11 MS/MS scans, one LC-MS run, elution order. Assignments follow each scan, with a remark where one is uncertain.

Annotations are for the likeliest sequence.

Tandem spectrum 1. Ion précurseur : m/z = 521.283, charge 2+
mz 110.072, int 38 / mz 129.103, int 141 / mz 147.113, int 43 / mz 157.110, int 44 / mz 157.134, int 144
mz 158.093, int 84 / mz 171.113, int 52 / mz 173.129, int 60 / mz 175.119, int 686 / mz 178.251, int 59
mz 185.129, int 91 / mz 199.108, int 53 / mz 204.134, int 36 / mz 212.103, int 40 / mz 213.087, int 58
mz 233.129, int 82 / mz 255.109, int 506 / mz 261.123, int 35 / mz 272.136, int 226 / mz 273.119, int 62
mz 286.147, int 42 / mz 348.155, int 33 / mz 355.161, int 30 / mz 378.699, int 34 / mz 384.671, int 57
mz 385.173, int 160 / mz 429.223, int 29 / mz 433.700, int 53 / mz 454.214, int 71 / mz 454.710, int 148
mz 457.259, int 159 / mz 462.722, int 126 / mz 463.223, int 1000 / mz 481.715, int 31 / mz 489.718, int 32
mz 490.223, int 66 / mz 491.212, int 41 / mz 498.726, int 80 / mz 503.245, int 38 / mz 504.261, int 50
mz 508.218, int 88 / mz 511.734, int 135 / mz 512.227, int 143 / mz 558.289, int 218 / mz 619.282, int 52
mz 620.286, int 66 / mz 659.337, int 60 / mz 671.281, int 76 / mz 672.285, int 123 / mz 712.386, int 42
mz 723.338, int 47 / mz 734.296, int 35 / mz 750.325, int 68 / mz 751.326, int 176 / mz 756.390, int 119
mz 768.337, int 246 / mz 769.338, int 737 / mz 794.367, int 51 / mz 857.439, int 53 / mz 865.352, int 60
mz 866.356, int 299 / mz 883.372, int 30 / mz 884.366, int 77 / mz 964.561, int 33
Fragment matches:
129.103 → y1-H2O
147.113 → y1
157.134 → a2
185.129 → b2
204.134 → y2
378.699 → y8²⁺
429.223 → y9²⁺
558.289 → y6
659.337 → y7
756.390 → y8
857.439 → y9
First choice: AITPTPAGEGK
Confidence: 0.90
Mods: none; Theoretical neutral mass: 1040.5502 Da; Matched intensity: 12%; Cleavages seen: 6 of 10; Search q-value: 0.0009

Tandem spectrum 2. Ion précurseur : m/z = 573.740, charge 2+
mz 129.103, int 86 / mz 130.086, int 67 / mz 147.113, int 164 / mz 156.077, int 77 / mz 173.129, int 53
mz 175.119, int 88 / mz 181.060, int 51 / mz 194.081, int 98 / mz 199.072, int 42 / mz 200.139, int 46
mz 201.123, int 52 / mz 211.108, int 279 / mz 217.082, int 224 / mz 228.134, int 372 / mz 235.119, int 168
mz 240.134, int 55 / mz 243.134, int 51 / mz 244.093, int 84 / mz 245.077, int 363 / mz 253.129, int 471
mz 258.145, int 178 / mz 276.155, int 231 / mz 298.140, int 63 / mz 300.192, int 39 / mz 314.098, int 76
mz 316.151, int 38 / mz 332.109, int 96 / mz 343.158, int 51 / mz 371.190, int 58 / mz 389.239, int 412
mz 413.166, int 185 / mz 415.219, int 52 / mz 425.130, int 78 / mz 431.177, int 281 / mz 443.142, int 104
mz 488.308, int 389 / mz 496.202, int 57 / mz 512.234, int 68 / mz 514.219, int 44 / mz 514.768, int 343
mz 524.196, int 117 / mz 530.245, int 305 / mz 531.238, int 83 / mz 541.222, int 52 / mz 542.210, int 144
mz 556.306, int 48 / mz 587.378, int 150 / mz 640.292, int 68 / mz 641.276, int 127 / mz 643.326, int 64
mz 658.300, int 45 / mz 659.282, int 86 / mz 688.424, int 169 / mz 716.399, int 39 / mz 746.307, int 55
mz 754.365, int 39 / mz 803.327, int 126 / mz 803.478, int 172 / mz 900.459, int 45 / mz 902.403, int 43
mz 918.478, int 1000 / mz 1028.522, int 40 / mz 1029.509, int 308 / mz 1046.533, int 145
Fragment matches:
156.077 → y1
217.082 → a2
235.119 → y2-H2O
245.077 → b2
253.129 → y2
316.151 → a3
641.276 → y6-H2O
659.282 → y6
746.307 → y7
803.327 → y8
902.403 → y9
First choice: DEVGSGAYDPH
Confidence: 0.99
Mods: none; Theoretical neutral mass: 1145.4625 Da; Matched intensity: 19%; Cleavages seen: 6 of 10; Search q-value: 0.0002

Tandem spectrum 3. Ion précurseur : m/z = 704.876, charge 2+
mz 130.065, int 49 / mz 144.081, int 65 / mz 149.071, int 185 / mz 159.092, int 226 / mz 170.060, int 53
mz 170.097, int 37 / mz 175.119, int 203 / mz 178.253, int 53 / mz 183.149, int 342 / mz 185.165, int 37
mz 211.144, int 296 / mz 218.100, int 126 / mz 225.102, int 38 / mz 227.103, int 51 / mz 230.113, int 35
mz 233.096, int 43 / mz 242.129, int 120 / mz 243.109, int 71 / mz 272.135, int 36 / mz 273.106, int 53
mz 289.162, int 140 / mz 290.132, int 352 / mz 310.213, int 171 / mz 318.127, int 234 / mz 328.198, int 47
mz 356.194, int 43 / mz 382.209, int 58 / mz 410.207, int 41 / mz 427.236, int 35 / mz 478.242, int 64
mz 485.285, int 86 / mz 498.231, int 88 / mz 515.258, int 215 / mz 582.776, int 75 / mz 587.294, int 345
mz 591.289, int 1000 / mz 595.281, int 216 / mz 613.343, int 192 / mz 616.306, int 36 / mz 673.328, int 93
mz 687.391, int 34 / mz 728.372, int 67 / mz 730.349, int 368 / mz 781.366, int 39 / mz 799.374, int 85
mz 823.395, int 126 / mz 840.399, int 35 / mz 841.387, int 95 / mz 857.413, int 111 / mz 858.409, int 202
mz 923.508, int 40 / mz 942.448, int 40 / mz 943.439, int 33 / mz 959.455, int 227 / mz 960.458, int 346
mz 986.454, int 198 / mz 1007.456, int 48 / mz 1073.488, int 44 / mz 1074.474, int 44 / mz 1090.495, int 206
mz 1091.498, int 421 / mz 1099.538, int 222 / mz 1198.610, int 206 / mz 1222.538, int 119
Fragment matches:
175.119 → y1
183.149 → a2
211.144 → b2
310.213 → b3
485.285 → y5
591.289 → y11-NH3²⁺
613.343 → y6
728.372 → y7
857.413 → y8
986.454 → y9
1099.538 → y10
1198.610 → y11
First choice: PIVLEEDQPAAAR
Confidence: 0.99
Mods: none; Theoretical neutral mass: 1407.7358 Da; Matched intensity: 34%; Cleavages seen: 8 of 12; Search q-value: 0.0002

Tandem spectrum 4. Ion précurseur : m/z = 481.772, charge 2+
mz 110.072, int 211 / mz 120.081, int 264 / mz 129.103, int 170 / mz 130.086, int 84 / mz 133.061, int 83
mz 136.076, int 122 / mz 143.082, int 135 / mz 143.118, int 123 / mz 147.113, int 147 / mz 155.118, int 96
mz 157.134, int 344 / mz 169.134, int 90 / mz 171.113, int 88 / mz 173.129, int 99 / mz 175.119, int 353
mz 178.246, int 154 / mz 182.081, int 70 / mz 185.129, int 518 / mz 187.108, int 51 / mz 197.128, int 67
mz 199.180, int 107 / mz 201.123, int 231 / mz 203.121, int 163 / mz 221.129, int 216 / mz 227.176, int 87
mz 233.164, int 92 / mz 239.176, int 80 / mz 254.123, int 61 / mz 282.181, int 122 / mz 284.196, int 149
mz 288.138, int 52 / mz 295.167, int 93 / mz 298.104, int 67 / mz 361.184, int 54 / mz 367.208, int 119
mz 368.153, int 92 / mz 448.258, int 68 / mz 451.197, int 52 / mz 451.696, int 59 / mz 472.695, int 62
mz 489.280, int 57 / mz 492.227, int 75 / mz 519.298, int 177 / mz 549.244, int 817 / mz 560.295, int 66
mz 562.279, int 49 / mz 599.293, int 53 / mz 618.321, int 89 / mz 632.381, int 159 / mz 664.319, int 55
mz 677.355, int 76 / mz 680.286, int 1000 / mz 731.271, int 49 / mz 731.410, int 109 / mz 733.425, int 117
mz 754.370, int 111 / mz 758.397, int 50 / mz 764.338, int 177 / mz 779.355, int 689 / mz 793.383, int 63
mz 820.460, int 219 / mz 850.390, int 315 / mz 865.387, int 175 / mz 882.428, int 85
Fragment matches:
129.103 → y1-H2O
130.086 → y1-NH3
143.082 → b2
147.113 → y1
448.258 → y4
519.298 → y5
632.381 → y6
733.425 → y7
820.460 → y8
First choice: AASTLAGMIK
Confidence: 0.90
Mods: none; Theoretical neutral mass: 961.5267 Da; Matched intensity: 13%; Cleavages seen: 6 of 9; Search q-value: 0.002

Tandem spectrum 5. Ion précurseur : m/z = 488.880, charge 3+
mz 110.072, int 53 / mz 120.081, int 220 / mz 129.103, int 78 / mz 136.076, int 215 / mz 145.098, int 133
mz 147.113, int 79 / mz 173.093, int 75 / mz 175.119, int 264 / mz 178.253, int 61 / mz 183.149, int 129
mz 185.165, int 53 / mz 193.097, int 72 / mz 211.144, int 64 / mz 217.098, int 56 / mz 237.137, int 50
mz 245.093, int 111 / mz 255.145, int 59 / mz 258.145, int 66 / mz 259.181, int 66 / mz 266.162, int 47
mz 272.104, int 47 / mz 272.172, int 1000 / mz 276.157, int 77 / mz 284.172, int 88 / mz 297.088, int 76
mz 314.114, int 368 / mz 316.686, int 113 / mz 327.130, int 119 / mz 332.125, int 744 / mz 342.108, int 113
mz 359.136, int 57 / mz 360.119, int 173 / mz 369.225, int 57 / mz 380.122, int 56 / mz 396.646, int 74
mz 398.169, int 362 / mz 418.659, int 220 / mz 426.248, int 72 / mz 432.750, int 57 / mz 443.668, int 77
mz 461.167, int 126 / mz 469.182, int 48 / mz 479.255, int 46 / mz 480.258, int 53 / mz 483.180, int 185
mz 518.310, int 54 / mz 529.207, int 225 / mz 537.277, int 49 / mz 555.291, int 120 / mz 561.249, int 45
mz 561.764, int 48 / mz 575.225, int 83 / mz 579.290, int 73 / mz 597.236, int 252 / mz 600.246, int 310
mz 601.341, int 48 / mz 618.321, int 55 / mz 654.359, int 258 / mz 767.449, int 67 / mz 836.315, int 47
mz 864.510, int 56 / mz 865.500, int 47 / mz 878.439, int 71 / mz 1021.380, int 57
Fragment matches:
145.098 → a2
173.093 → b2
175.119 → y1
255.145 → y2-NH3
272.172 → y2
836.315 → b8
First choice: TALDANPDEIDPR with a calcium ion in place of two protons (+37.947 Da) (unlocalised)
Confidence: 0.40

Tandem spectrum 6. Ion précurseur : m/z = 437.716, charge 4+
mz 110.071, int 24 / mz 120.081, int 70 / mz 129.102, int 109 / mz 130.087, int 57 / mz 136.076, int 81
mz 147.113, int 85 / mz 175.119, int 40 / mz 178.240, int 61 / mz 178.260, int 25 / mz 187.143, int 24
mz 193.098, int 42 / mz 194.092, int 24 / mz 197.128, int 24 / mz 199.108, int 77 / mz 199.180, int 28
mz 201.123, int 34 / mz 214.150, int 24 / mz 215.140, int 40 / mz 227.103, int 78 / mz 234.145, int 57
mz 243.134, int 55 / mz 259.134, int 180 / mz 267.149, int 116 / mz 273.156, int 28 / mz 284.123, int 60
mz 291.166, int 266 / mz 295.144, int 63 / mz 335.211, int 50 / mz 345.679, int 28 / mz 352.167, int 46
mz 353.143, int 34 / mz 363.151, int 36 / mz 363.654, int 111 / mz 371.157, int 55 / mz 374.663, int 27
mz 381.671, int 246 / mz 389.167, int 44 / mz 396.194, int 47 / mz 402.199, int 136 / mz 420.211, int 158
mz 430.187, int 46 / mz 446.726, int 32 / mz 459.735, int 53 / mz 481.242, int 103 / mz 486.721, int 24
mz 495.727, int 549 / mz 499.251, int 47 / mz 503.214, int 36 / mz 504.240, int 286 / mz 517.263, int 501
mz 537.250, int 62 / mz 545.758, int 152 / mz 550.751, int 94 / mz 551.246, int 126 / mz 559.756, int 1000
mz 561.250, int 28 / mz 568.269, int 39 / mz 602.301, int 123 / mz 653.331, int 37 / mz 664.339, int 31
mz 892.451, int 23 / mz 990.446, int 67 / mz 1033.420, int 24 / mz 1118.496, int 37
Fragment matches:
129.102 → y1-H2O
130.087 → y1-NH3
147.113 → y1
215.140 → a2
234.145 → y2
243.134 → b2
259.134 → y5²⁺
273.156 → y3-H2O
284.123 → PEG internal
291.166 → y3
371.157 → PEGS internal
402.199 → y4-H2O
420.211 → y4
499.251 → y5-H2O
517.263 → y5
990.446 → b9
1118.496 → b10
First choice: IEVIGPDIDQIPEGSK with a calcium ion in place of two protons (+37.947 Da); the site is not settled
Confidence: 0.90

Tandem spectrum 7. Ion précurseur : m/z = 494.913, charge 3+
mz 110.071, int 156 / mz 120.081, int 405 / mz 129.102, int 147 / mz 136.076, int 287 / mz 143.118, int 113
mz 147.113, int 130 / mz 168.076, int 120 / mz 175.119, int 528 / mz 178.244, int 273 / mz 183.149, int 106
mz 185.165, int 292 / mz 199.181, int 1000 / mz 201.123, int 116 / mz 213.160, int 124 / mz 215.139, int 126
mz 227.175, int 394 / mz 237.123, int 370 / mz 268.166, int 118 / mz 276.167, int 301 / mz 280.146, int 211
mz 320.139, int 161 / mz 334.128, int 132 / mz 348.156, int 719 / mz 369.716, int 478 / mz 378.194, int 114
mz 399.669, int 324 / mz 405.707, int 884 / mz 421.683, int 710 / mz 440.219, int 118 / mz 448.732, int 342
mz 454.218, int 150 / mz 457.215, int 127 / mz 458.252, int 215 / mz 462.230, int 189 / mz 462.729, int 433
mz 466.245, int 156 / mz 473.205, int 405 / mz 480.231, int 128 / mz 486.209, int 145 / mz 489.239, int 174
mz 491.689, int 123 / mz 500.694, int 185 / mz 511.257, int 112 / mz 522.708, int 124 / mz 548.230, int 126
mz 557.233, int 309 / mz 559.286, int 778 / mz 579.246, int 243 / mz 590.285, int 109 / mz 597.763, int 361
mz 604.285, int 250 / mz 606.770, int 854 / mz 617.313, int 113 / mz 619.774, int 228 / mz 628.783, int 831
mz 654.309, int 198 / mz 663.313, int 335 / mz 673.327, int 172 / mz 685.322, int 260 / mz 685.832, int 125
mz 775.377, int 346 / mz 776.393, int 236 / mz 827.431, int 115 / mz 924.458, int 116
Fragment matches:
120.081 → immonium F
175.119 → y1
199.181 → a2
227.175 → b2
276.167 → y2
280.146 → y5²⁺
462.230 → y4
489.239 → parent-NH3³⁺
522.708 → y9²⁺
559.286 → y5
579.246 → y10²⁺
619.774 → y11-H2O²⁺
628.783 → y11²⁺
673.327 → y6
685.322 → y12²⁺
924.458 → b8
First choice: LIVLFADNPGETR plus a calcium ion in place of two protons (+37.947 Da), site not determined
Confidence: 0.90

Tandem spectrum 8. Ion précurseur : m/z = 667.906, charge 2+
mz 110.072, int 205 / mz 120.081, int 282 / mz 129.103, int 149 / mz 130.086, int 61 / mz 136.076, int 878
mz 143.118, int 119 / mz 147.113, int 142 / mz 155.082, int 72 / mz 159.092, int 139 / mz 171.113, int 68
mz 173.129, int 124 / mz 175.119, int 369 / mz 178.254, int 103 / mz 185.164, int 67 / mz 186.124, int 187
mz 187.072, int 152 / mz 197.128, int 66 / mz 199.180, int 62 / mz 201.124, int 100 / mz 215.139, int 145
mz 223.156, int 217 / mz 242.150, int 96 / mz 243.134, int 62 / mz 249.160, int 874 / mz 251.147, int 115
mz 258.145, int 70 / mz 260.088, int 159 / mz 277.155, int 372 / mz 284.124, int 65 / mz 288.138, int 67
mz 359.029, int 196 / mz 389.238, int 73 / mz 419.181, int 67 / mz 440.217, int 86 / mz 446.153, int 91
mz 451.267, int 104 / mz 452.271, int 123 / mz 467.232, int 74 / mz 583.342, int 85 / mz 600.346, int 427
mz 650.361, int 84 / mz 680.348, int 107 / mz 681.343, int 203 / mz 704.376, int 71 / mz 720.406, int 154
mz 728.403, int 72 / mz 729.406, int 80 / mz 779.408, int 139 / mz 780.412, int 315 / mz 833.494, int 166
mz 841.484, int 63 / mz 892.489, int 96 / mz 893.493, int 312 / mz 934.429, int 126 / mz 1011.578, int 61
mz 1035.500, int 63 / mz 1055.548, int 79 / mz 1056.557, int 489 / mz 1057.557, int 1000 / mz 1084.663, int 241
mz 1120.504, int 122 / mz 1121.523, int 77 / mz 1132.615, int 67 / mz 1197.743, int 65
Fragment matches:
110.072 → immonium H
129.103 → y1-H2O
130.086 → y1-NH3
147.113 → y1
223.156 → a2
251.147 → b2
258.145 → y2-H2O
389.238 → y3
720.406 → b6
833.494 → b7
1084.663 → y9
1197.743 → y10
First choice: HIEVLQLILEK
Confidence: 0.80

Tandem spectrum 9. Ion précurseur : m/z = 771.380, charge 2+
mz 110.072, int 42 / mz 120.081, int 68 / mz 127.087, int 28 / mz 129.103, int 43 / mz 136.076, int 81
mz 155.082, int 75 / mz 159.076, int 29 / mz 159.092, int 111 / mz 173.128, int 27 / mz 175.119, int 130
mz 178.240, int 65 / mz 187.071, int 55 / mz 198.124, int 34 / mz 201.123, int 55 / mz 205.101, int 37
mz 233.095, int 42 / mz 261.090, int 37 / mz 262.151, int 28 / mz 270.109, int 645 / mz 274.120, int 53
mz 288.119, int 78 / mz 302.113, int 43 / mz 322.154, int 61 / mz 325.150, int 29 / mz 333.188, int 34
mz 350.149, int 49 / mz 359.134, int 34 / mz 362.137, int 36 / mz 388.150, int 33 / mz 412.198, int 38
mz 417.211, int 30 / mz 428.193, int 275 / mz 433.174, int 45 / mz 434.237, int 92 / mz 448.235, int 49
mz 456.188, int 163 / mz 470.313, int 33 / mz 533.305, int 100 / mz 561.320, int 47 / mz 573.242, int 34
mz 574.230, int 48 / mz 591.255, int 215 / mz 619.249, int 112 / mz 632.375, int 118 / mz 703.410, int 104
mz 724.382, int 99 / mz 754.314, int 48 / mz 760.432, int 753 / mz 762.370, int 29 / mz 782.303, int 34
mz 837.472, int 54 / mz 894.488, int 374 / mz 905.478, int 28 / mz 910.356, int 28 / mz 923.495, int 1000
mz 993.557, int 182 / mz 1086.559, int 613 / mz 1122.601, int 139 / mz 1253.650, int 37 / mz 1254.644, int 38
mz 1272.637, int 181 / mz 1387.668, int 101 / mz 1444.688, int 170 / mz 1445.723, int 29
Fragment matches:
127.087 → a2
136.076 → immonium Y
155.082 → b2
159.076 → AS internal
159.092 → immonium W
173.128 → VT-CO internal
175.119 → y1
201.123 → VT internal
262.151 → y2
270.109 → b3
274.120 → DW-CO internal
302.113 → DW internal
322.154 → WY-CO internal
333.188 → y3
350.149 → WY internal
359.134 → GDW internal
417.211 → y4-NH3
428.193 → a4
434.237 → y4
456.188 → b4
533.305 → y5
591.255 → a5
619.249 → b5
632.375 → y6
703.410 → y7
760.432 → y8
762.370 → parent-H2O²⁺
905.478 → y9-H2O
923.495 → y9
1086.559 → y10
1272.637 → y11
1387.668 → y12
1444.688 → y13
First choice: PGDWYYGAVVTASR
Confidence: 0.90
Mods: none; Theoretical neutral mass: 1540.7310 Da; Matched intensity: 74%; Cleavages seen: 13 of 13; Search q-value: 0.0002

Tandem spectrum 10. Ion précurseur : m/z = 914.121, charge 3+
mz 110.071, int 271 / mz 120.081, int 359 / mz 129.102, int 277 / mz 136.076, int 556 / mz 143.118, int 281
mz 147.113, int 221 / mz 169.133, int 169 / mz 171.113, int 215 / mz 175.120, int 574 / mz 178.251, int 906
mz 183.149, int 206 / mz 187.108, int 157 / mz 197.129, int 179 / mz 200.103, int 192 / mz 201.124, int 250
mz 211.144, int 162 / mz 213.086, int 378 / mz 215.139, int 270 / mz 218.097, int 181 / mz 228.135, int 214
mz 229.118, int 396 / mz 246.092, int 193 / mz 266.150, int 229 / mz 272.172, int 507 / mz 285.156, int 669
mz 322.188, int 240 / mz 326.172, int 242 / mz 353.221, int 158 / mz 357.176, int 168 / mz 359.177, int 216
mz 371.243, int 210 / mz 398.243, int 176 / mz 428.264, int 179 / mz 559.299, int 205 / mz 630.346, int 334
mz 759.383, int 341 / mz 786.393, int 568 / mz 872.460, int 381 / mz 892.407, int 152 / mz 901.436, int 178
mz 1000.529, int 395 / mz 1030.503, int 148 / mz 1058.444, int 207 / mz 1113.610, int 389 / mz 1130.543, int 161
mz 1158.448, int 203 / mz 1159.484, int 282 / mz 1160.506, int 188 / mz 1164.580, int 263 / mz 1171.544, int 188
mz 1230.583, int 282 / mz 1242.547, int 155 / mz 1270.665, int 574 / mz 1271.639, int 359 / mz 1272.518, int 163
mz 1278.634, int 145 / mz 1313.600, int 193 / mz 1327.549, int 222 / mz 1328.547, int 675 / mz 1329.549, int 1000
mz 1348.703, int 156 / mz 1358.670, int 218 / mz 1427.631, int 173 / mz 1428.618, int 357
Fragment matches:
136.076 → immonium Y
175.120 → y1
201.124 → a2
229.118 → b2
272.172 → y2
357.176 → b3
359.177 → AMGV internal
371.243 → y3
428.264 → y4
559.299 → y5
630.346 → y6
759.383 → y7
872.460 → y8
1000.529 → y9
1113.610 → y10
First choice: IDQTLTQDATGTM(+15.99)AYLQLEAMGVPR isolated at M+1
Confidence: 0.98
Mods: oxidation on M13; Theoretical neutral mass: 2738.3255 Da; Matched intensity: 27%; Cleavages seen: 12 of 24; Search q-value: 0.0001

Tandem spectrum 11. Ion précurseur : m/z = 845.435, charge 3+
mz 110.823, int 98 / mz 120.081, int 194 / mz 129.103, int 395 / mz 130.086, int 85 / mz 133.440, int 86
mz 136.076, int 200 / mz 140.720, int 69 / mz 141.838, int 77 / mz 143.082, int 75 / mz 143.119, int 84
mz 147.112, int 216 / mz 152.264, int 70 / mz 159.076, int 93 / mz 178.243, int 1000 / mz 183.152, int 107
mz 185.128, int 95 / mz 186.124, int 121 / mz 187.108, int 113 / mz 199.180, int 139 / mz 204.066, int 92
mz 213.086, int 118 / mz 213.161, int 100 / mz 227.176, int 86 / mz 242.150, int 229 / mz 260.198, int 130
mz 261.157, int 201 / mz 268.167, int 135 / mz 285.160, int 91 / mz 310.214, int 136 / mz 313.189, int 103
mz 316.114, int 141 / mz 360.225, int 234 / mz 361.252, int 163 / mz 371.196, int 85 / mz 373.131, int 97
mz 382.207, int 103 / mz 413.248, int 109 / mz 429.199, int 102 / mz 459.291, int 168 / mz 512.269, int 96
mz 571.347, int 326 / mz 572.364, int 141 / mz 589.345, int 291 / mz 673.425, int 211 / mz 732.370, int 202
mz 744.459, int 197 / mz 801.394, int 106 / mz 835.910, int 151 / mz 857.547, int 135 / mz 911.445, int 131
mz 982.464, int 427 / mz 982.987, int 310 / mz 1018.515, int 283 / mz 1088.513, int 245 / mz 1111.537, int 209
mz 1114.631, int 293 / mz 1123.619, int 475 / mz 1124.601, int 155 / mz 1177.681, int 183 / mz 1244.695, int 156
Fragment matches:
129.103 → y1-H2O
130.086 → y1-NH3
143.082 → b2
147.112 → y1
242.150 → b3
260.198 → y2
313.189 → b4
382.207 → b5-H2O
571.347 → y5
982.987 → y18²⁺
1018.515 → y19²⁺
First choice: AAVASVAAATQLNLVLMADDPDVLK with a calcium ion in place of two protons (+37.947 Da) (unlocalised)
Confidence: 0.40

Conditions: The sample was taken from Moorella thermoacetica ATCC 39073. Proteins extracted with 1% SDS and 8 M urea, sonicated, trypsin digested, C18 spin column cleanup; EASY-nano-LC 1200 coupled to Orbitrap Fusion Lumos, DDA, label-free. The sample: strain: ATCC 39073. Digest: trypsin. Mass spectrometer: Orbitrap Fusion Lumos. Fragmentation method: HCD.